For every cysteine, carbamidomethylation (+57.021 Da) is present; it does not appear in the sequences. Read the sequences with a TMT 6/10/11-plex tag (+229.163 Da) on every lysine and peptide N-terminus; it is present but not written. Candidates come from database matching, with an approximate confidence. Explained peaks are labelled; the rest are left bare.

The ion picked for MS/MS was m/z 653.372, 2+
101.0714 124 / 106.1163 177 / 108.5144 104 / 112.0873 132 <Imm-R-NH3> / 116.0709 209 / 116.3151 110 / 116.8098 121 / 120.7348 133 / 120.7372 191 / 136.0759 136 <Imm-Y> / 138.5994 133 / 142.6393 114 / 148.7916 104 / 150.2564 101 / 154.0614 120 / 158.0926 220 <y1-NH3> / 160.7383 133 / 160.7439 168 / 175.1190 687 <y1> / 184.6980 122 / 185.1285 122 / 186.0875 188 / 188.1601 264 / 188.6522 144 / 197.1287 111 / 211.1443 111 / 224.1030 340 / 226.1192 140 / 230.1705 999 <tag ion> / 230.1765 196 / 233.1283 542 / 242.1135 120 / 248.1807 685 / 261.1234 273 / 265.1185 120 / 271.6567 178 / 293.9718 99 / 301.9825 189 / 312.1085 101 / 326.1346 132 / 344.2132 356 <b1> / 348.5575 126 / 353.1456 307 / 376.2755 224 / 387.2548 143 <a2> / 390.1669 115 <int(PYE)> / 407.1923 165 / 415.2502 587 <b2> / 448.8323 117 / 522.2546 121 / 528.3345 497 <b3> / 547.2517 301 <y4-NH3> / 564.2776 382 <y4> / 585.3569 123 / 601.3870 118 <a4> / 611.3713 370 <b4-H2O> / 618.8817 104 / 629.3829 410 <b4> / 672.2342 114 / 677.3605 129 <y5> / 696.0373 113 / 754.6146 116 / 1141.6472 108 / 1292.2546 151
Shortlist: {"NALTLPYER": "99%"}
Molecular formula: C56[13C]4H97N14[15N]O17; Calculated mass: 1304.7291 Da; Cleavages seen: 6 of 8; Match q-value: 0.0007; Protein: Elongator complex protein 5 (Elp5, Q24050); Organism: Drosophila melanogaster; Residues the ladder does not order: P6-E8

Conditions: The sample derives from Drosophila melanogaster. Experimental condition: material: whole embryos; time: 3-5 h after egg laying (post-MZT); extract: iPOND streptavidin pull-down of EdU-labelled nascent chromatin; multiplexed conditions: EdU pulse and thymidine chase replicates. The digestion used trypsin. Fragmentation | HCD.